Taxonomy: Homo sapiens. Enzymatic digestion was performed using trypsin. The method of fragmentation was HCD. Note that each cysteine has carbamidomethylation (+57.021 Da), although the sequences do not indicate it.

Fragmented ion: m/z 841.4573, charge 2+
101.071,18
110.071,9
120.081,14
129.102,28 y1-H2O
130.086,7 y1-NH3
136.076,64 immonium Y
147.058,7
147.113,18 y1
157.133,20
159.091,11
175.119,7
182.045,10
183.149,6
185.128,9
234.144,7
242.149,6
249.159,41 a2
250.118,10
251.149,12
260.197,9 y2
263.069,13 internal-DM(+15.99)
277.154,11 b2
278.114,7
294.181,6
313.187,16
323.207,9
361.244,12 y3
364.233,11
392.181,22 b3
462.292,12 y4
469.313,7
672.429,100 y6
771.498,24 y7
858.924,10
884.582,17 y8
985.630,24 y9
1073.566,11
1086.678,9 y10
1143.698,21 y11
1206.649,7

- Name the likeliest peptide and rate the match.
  {"YLDM(+15.99)GTTLVPLTTLK": 0.99}

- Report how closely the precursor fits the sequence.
  Since the calculated m/z is 841.4577, the error works out to -0.5 ppm.